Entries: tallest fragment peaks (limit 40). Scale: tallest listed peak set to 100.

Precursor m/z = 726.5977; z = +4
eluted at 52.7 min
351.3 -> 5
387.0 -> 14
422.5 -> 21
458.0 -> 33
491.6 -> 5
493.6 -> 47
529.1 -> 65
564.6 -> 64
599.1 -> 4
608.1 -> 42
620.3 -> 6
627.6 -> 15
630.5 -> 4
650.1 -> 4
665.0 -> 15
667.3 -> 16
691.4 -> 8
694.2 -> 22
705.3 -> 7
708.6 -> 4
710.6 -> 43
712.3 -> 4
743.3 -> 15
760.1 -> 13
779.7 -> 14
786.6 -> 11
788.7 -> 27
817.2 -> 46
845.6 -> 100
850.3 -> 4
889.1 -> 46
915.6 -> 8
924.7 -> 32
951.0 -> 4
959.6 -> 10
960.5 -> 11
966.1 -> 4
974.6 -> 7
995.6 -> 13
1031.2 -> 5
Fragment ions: 710.6 y12++; 760.1 y13++; 817.2 y15++; 845.6 y16++; 889.1 y17++; 924.7 y18++; 995.6 y20++; 1031.2 y21++; 630.5 b6; 665.0 b16++; 743.3 b18++; 786.6 b19++; 915.6 y18-H2O++; 951.0 y19-H2O++; 627.6 b15-H2O++
Candidate: [TMT6plex]-GGGSAAAAAAAAASGGGVSPDNSIEHSDYR (0.90)
Formula: C116[13C]4H188N37[15N]O46
Calculated monoisotopic mass: 2902.3644 Da
Intensity explained: 45%
Cleavages seen: 11 of 29
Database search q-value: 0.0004
Protein: Pre-B-cell leukemia transcription factor 2 (PBX2, P40425)
Neutral mass: 2902.362 Da
Residues the ladder does not order: G1-A6, P20-R30

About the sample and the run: This one is from Homo sapiens. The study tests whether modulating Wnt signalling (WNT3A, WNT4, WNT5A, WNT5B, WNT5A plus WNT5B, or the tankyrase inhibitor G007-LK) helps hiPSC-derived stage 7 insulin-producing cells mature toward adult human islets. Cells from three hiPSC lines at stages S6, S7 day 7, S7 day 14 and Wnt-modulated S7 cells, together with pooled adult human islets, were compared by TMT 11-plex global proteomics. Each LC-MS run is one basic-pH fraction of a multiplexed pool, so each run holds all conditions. The sample: run type: fraction series; material: hiPSC-derived pancreatic endocrine cells and adult pancreatic islets (mixed in TMT pool); extract: basic pH reversed-phase peptide fraction. The protein sample was treated with trypsin for digestion. MS instrument: Orbitrap Fusion | fragmentation: CID. Expect fragment mass errors of up to 0.5 m/z.